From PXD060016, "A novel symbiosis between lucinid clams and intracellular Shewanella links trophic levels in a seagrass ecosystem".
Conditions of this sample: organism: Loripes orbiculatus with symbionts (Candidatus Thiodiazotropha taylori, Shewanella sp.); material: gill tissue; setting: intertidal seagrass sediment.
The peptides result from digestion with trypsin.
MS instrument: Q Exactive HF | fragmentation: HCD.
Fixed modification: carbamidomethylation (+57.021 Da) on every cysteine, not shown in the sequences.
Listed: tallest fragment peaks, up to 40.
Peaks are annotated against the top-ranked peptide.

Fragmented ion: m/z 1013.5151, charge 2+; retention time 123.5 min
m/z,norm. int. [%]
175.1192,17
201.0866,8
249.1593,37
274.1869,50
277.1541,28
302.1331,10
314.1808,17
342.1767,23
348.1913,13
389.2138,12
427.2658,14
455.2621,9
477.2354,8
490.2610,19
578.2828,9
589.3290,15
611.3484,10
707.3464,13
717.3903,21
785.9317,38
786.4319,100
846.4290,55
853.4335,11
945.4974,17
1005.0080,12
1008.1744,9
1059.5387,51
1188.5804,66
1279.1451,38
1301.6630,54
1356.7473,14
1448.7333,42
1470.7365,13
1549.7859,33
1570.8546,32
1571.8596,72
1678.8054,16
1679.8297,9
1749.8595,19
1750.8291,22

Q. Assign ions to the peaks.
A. 175.1192 [y1] | 201.0866 [internal AE] | 249.1593 [a2] | 274.1869 [y2] | 277.1541 [b2] | 302.1331 [internal AET] | 348.1913 [b3] | 389.2138 [y3] | 477.2354 [b4] | 490.2610 [y4] | 578.2828 [b5] | 589.3290 [y5] | 717.3903 [y6] | 846.4290 [y7] | 945.4974 [y8] | 1059.5387 [y9] | 1188.5804 [y10] | 1301.6630 [y11] | 1448.7333 [y12] | 1549.7859 [y13] | 1749.8595 [y15]

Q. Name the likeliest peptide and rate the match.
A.
  YIAETFLENVEQVTDVR [confident, 99%]